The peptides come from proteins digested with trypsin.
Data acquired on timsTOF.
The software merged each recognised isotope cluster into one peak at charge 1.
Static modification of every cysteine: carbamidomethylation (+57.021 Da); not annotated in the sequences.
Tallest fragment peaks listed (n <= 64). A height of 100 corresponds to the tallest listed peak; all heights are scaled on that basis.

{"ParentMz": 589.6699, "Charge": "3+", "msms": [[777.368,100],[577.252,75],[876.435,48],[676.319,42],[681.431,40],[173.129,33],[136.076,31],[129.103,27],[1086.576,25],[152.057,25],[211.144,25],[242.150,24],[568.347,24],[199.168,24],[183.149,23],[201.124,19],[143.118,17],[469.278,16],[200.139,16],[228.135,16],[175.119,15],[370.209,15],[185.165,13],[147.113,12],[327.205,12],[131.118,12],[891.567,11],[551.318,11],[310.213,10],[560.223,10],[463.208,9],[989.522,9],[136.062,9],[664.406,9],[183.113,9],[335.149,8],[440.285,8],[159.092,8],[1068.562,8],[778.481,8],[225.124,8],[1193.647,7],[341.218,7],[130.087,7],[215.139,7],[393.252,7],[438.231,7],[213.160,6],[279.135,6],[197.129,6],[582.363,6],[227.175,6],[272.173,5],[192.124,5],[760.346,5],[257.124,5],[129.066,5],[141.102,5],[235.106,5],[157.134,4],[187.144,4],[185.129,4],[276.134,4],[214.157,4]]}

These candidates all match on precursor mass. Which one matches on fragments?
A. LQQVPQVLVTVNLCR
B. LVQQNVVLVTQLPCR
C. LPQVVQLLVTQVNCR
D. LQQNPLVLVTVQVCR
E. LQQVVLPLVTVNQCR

E, i.e. LQQVVLPLVTVNQCR.

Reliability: 0.99
Annotated peaks: 777.37 y6, 577.25 y4, 876.44 y7, 676.32 y5, 681.43 b6, 173.13 int VT-CO, 1086.58 y9, 211.14 int LP, 242.15 b2, 568.35 b5, 183.15 int LP-CO, 201.12 int VT, 469.28 b4, 200.14 int QV-CO, 228.14 int QV, 175.12 y1, 370.21 b3, 185.17 int VL-CO, 327.21 int QVV, 891.57 b8, 551.32 b5-NH3, 310.21 int VLP, 560.22 y4-NH3, 463.21 y3, 989.52 y8, 664.41 b6-NH3, 183.11 int VT-H2O, 335.15 y2, 440.29 int QVVL, 1068.56 y9-H2O, 778.48 b7, 225.12 b2-NH3, 213.16 int VL, 760.35 y6-NH3, 257.12 int QQ, 214.16 a2